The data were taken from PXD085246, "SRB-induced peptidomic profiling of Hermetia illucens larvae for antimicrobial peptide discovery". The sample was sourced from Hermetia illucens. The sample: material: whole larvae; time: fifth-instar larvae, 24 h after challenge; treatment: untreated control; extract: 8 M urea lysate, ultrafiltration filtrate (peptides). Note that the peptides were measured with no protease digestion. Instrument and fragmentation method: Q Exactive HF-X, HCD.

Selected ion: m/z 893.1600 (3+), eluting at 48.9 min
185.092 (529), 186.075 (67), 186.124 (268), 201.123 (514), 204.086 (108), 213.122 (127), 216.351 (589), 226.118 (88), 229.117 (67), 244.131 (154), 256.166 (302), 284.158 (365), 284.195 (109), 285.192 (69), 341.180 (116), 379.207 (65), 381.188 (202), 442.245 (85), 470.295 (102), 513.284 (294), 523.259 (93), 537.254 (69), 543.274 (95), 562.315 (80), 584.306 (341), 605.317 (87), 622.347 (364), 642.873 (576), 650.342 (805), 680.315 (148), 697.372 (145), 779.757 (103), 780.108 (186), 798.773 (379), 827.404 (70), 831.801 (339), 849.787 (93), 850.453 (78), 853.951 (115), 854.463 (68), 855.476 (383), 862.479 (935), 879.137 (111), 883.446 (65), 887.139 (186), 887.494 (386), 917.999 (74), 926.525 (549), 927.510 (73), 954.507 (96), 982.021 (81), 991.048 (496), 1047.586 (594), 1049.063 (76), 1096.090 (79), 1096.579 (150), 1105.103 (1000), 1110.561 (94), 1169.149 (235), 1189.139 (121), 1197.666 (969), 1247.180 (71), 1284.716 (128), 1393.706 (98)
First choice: [Acetyl]-AAVGKDIEKPQVDSSTTHRIRITL 0.90
Mods: acetylation on the N-terminus; Elemental formula: C115H197N35O38; Matched intensity: 68%; Bonds covered: 10 of 23; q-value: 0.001; From protein: Small ribosomal subunit protein uS10 (HERILL_LOCUS10606, A0A7R8UVM2); Residues whose order the peaks leave open: P10-D13, S14-L24
Peak annotations: 1105.103 (y19++), 1197.666 (y21++), 862.479 (y15++), 1047.586 (y18++), 642.873 (y11++), 926.525 (y16++), 185.092 (b2), 201.123 (int(DI-CO)), 991.048 (y17++), 887.494 (prec-NH3+++), 855.476 (y23+++), 798.773 (y21+++), 284.158 (b3), 584.306 (b6), 831.801 (y22+++), 256.166 (a3), 186.124 (int(GK)), 1169.149 (y20++), 244.131 (int(KD)), 1096.579 (y19-NH3++), 697.372 (b13++), 1284.716 (y11), 1189.139 (y21-NH3++), 341.180 (b4), 853.951 (y15-NH3++), 226.118 (int(PQ)), 1096.090 (y19-H2O++), 917.999 (y16-NH3++), 1247.180 (y22++), 285.192 (int(VGK)), 229.117 (int(DI))